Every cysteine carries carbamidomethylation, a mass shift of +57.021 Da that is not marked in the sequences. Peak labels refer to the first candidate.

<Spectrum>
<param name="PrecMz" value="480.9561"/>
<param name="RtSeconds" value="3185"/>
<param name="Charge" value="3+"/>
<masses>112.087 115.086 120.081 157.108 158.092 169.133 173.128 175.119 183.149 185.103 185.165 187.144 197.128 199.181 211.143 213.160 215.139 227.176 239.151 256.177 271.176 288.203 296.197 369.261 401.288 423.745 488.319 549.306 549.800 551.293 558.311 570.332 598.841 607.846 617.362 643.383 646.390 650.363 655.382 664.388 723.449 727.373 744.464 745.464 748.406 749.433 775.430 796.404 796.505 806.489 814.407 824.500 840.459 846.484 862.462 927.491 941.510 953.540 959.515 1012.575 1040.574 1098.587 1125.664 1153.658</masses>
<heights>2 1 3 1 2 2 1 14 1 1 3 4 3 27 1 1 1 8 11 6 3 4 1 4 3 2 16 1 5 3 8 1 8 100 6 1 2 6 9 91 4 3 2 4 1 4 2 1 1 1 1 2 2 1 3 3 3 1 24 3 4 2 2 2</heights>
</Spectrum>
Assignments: 175.119 is y1, 288.203 is y2, 401.288 is y3, 488.319 is y4, 617.362 is y5, 775.430 is y7, 862.462 is y8, 959.515 is y9, 558.311 is y10^2+, 607.846 is y11^2+, 664.388 is y12^2+, 227.176 is b2, 723.449 is b7, 824.500 is b8, 953.540 is b9, 1040.574 is b10, 1153.658 is b11, 157.108 is y1-H2O, 158.092 is y1-NH3, 271.176 is y2-NH3, 941.510 is y9-H2O, 1098.587 is y10-NH3, 549.306 is y10-H2O^2+, 549.800 is y10-NH3^2+, 598.841 is y11-H2O^2+, 655.382 is y12-H2O^2+, 806.489 is b8-H2O, 199.181 is a2, 796.505 is a8, 1012.575 is a10, 1125.664 is a11, 185.165 is LV-CO internal, 213.160 is LV internal, 256.177 is VR internal, 369.261 is LVR internal, 112.087 is immonium R-NH3
Leading candidate: ILVRPSGTESLIR (firm)
PTMs: none
Formula: C63H113N19O19
Theoretical neutral mass: 1439.8460 Da
Error: +0.3 ppm
Cleavages seen: 12 of 12
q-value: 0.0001
Neutral mass: 1439.846 Da
Order not shown by the fragments: none

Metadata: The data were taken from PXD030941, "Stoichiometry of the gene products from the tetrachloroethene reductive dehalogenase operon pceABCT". Taxonomy: Dehalobacter restrictus. Digestion protease: trypsin. Spectra were recorded on Orbitrap Exploris 480 using HCD fragmentation.